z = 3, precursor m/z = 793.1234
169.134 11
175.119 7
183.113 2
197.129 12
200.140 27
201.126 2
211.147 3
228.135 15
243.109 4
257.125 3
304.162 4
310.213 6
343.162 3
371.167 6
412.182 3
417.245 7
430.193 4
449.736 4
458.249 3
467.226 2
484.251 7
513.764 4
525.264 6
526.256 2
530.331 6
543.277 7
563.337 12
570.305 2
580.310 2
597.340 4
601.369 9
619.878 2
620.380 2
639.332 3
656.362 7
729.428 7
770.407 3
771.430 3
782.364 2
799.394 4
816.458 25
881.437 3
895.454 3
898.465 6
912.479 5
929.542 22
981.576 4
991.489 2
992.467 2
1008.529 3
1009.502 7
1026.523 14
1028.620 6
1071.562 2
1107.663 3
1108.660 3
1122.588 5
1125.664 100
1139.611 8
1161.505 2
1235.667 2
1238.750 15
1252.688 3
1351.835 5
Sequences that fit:
1. NIDSLLNQQILPVLSQALLER	firm, 99%
Theoretical neutral mass: 2376.3377 Da
Precursor mass error: +4.5 ppm
Explained intensity: 88%
Taxon: Photorhabdus laumondii
Residues the ladder does not order: N1-I2
Interpreted peaks:
169.134 11 internal PV-CO
175.119 7 y1+
183.113 2 internal SL-H2O
197.129 12 internal PV
200.140 27 a2+
201.126 2 internal SL
211.147 3 internal LP
228.135 15 b2+
243.109 4 internal NQ
257.125 3 internal QQ
304.162 4 y2+
310.213 6 internal LPV
343.162 3 b3+
371.167 6 internal NQQ
412.182 3 b4-H2O+
417.245 7 y3+
430.193 4 b4+
449.736 4 ?
458.249 3 ?
467.226 2 ?
484.251 7 internal LNQQ
513.764 4 ?
525.264 6 b5-H2O+
526.256 2 b5-NH3+
530.331 6 y4+
543.277 7 b5+
563.337 12 y10++
570.305 2 ?
580.310 2 ?
597.340 4 ?
601.369 9 y5+
619.878 2 y11++
620.380 2 y11++ isotope
639.332 3 b6-NH3+
656.362 7 b6+
729.428 7 y6+
770.407 3 b7+
771.430 3 ?
782.364 2 ?
799.394 4 ?
816.458 25 y7+
881.437 3 b8-NH3+
895.454 3 ?
898.465 6 b8+
912.479 5 ?
929.542 22 y8+
981.576 4 ?
991.489 2 ?
992.467 2 ?
1008.529 3 ?
1009.502 7 b9-NH3+
1026.523 14 b9+
1028.620 6 y9+
1071.562 2 ?
1107.663 3 y10-H2O+
1108.660 3 y10-H2O+ isotope
1122.588 5 b10-NH3+
1125.664 100 y10+
1139.611 8 b10+
1161.505 2 ?
1235.667 2 b11-NH3+
1238.750 15 y11+
1252.688 3 b11+
1351.835 5 y12+

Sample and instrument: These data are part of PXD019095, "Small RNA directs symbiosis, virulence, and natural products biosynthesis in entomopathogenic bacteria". Species of origin: Photorhabdus laumondii. Cell pellets lysed in deoxycholate buffer, reduced with TCEP, alkylated with chloroacetamide, trypsin digested, desalted on C18 spin columns; nanoLC C18 30 min gradient on Q Exactive Plus, label-free quantification. Digestion was done with trypsin.